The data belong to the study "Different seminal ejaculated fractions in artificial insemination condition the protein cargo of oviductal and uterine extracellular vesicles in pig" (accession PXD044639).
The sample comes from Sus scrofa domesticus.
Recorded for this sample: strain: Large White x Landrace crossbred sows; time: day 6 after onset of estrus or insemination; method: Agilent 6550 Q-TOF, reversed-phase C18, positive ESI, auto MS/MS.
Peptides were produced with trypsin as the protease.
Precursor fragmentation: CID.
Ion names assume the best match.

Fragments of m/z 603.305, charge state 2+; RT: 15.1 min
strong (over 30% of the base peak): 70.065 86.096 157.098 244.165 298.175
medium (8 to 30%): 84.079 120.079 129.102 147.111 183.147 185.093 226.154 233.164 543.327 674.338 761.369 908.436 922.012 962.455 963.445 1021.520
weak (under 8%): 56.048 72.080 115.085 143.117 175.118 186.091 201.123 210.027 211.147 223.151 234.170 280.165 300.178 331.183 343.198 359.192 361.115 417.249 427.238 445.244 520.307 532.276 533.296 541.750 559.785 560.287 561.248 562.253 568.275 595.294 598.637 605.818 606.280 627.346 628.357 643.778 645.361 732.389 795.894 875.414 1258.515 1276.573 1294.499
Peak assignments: 147.111 [y1+ +K] | 244.165 [y2+ +P] | 359.192 [y3+ +D] | 561.248 [y5+ +SD] | 674.338 [y6+ +L] | 761.369 [y7+ +S] | 908.436 [y8+ +F] | 1021.520 [y9+ +L] | 559.785 [y10++ +P] | 185.093 [b2+ +SP] | 298.175 [b3+ +L] | 445.244 [b4+ +F] | 532.276 [b5+ +S] | 645.361 [b6+ +L] | 732.389 [b7+ +S] | 962.455 [b9+ +DD] | 129.102 [y1-H2O+] | 226.154 [y2-H2O+] | 280.165 [b3-H2O+] | 427.238 [b4-H2O+] | 627.346 [b6-H2O+] | 157.098 [a2+] | 417.249 [a4+] | 201.123 [internal-SL] | 70.065 [immonium P] | 86.096 [immonium L/I] | 120.079 [immonium F] | 560.287 [y10++ M+1]
Plausible peptides:
- SPLFSLSDDPK (99%)
Formula: C54H84N12O19 | Monoisotopic mass: 1204.5976 Da | Backbone bonds with an ion: 10 of 10 | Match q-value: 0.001